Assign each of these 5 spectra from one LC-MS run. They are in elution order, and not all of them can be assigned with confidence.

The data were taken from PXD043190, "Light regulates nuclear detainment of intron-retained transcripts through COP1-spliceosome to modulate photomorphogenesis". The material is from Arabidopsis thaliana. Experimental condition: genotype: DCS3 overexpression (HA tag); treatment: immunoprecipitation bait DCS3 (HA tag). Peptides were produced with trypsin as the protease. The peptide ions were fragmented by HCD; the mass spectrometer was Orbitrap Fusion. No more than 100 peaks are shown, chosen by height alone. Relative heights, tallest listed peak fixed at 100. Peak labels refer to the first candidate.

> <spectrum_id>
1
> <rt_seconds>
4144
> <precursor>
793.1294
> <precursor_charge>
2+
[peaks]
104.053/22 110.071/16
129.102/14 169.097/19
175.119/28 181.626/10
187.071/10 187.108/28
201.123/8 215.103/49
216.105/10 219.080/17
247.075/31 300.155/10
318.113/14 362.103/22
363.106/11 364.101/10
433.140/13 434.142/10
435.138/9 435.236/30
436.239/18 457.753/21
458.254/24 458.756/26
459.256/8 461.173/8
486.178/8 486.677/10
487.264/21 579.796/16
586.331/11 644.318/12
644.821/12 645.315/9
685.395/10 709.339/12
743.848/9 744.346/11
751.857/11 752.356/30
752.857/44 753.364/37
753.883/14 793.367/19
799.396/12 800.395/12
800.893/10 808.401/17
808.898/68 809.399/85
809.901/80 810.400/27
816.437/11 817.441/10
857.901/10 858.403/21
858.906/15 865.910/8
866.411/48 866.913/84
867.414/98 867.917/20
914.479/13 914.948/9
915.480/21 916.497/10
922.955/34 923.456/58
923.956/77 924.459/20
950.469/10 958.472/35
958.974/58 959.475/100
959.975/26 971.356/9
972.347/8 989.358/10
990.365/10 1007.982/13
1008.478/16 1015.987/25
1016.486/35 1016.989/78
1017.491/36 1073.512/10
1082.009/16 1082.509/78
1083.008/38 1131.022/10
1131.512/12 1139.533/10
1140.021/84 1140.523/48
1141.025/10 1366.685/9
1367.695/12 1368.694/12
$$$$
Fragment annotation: no assignments
Call: none found
Several fragments fit a peptide of similar m/z: HFDGSEDNSLAATLSEKPSQTHMVVPSQR [z=4] - y1 at 175.119, y4 at 487.264, y5 at 586.331, y6 at 685.395, y7 at 816.437, b9 at 989.358, y12 at 1366.685

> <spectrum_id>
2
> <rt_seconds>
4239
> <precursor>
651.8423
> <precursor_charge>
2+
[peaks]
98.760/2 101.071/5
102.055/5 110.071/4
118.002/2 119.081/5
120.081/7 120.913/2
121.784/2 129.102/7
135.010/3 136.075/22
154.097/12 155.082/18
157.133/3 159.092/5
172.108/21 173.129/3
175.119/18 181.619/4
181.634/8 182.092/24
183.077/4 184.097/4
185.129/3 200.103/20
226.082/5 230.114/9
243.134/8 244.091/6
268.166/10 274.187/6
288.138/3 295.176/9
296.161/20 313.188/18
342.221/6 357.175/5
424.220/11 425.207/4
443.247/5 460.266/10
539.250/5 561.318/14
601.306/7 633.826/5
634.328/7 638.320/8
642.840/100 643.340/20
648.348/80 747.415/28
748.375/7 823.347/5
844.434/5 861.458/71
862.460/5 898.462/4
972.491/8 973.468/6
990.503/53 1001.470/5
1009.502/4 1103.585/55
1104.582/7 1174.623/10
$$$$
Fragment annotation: y1 +R at 175.119, y7 at 861.458, y8 +E at 990.503, y9 +L at 1103.585, y10 +A at 1174.623, b2 +QA at 200.103, b3 +L at 313.188, y7-NH3 at 844.434, y8-H2O at 972.491, y8-NH3 at 973.468, b2-H2O at 182.092, b2-NH3 at 183.077, b3-H2O at 295.176, b3-NH3 at 296.161, b4-H2O at 424.220, b4-NH3 at 425.207, a1 at 101.071, a2 at 172.108, p-H2O 2+ at 642.840, AL-CO internal at 157.133, AL internal at 185.129, LE internal at 243.134, imm. E at 102.055, imm. Y at 136.075, p-H2O 2+ 13C at 643.340, y7 13C at 862.460, y9 13C at 1104.582
Call: QALEQPLNYAR (0.95)

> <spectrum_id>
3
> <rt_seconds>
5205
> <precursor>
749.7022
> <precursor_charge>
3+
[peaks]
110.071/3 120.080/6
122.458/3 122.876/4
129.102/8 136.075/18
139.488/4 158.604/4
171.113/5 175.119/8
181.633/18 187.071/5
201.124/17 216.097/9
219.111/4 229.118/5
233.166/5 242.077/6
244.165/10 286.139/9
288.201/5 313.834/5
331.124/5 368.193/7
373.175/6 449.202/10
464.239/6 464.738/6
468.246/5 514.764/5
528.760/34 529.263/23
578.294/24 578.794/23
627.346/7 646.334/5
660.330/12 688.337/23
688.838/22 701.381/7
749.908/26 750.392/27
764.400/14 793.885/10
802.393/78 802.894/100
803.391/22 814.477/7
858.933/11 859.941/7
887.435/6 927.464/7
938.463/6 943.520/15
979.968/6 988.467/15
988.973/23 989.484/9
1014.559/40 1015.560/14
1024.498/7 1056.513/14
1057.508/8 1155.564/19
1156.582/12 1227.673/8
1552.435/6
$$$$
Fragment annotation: no assignments
Call: unidentified

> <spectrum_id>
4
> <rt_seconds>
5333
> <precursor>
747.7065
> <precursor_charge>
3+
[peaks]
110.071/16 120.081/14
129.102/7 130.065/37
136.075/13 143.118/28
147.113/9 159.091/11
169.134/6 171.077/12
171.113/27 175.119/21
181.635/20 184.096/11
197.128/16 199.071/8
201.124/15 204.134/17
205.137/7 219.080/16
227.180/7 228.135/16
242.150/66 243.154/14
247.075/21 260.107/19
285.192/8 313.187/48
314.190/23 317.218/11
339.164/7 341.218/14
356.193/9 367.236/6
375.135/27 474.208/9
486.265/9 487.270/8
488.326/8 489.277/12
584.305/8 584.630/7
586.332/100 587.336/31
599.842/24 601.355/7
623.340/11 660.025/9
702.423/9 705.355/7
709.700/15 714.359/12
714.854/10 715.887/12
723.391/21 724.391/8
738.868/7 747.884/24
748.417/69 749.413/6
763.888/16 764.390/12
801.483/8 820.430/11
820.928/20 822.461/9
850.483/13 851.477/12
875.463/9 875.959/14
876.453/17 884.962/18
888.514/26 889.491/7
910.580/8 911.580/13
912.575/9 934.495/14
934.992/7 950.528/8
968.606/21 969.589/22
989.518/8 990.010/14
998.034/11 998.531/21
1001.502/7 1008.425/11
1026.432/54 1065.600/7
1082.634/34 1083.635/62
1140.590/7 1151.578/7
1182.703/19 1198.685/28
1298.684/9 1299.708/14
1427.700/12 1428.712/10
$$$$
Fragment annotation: no assignments
Call: no confident match

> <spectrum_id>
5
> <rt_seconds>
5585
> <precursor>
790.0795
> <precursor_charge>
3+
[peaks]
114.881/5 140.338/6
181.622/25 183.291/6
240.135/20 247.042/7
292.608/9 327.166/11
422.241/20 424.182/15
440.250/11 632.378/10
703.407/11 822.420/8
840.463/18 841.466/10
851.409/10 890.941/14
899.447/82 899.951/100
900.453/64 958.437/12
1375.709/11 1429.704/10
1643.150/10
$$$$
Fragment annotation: y6 at 632.378, y7 +A at 703.407, y8 +H at 840.463, y17 2+ at 822.420, y19 2+ +PG at 899.447, y19-NH3 2+ at 890.941, b3-H2O at 240.135, b5-H2O at 440.250, PGGPD internal at 424.182, y8 13C at 841.466, y19 2+ 13C at 899.951, y19 2+ 13C2 at 900.453
Call: GSIISIPGGPDGGGSYIHASALVSR (0.60)